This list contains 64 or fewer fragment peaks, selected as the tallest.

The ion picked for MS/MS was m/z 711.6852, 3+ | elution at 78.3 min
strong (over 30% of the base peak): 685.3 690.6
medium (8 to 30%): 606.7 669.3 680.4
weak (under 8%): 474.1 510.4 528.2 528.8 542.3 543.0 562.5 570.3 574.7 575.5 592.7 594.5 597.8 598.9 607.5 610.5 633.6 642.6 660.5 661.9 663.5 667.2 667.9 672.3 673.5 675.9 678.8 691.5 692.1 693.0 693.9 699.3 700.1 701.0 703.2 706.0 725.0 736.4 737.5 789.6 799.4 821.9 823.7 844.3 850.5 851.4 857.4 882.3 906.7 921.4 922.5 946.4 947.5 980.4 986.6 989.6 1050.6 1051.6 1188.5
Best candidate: (tmt)-QLVDNM(ox)HEANPM(ox)LGFR
Assignment confidence: 99%
Alternative assignments: -
Mods: a TMT 6/10/11-plex tag on the N-terminus, oxidation on M6 and oxidation on M12 | Explained intensity: 65% | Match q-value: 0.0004 | From protein: Pyruvate, phosphate dikinase (PPDK, A0SNX6) | Taxon: Paratrimastix pyriformis | Order not shown by the fragments: Q1-D4, P11-R16
Fragment ions: y(6)+ 736.4; y(7)+ 850.5; y(8)+ 921.4; y(9)+ 1050.6; y(10)++ 594.5; y(11)++ 667.9; y(12)++ 725.0; b(4)+ 685.3; b(6)+ 946.4; b(8)++ 606.7; b(9)++ 642.6; b(10)++ 699.3; b(10)-H2O++ 690.6; y(6)+ isotope 737.5; y(8)+ isotope 922.5; y(9)+ isotope 1051.6

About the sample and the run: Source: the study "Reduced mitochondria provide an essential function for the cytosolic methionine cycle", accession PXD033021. Sample source (organism): Paratrimastix pyriformis. Sample details: material: cells; tmt channels: differential centrifugation subcellular fractions (LOPIT). The enzyme used for digestion was trypsin. These are CID spectra acquired on Orbitrap Fusion. The fragment scans are low resolution (about ±0.5 m/z).